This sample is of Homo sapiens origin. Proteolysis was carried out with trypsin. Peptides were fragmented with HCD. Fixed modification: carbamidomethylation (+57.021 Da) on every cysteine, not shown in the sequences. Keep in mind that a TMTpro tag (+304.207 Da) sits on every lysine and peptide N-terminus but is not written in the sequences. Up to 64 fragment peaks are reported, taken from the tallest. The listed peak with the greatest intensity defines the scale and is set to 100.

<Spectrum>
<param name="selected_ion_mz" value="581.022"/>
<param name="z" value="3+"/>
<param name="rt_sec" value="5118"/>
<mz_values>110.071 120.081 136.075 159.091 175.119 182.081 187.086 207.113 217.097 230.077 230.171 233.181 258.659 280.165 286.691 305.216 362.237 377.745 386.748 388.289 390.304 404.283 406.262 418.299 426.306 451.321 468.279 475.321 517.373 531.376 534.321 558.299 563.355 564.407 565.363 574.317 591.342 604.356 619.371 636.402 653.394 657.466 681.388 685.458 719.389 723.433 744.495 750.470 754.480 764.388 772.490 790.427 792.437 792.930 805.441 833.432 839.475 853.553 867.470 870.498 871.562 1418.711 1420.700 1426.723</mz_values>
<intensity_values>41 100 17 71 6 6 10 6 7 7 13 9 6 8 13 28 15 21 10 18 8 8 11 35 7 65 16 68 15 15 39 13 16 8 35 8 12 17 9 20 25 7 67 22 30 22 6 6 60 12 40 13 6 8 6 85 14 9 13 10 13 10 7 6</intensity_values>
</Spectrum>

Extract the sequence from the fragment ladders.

Precursor m/z 581.022, charge 3+, neutral mass 1740.044 Da.

The y ions, taken from the C-terminus, build up from water plus a proton (19.018):
y1 451.321: +432.303 = K(+304.21)
y2 565.363: +114.042 = N
y3 636.402: +71.039 = A
y4 723.433: +87.031 = S
y5 870.498: +147.065 = F
From the last y ion to the whole peptide (MH+): 870.55 = unidentified residues

The b series goes from the N-terminus, and its starting value is a proton (1.007):
b1 418.299: +417.292 = L/I with the terminal +304.21
b2 475.321: +57.022 = G
b4 685.458: +210.137 = possibly L/I + P
b5 772.490: +87.032 = S
b6 871.562: +99.072 = V

What the steps support is LG(210.137 Da)SVFSANK; they leave the rest open. Any L could be I.

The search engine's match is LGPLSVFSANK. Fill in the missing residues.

PL weighs 210.137, for the gap of 210.137.
Its calculated mass is 1740.043 Da, and the precursor gives 1740.044.

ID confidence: 99%
Interpreted peaks:
| m/z | ion |
|---|---|
| 451.321 | y1+ |
| 565.363 | y2+ |
| 636.402 | y3+ |
| 723.433 | y4+ |
| 870.498 | y5+ |
| 418.299 | b1+ |
| 475.321 | b2+ |
| 685.458 | b4+ |
| 772.490 | b5+ |
| 871.562 | b6+ |
| 619.371 | y3-NH3+ |
| 754.480 | b5-H2O+ |
| 853.553 | b6-H2O+ |
| 390.304 | a1+ |
| 657.466 | a4+ |
| 744.495 | a5+ |
| 120.081 | F immonium |
| 305.216 | cleaved tag |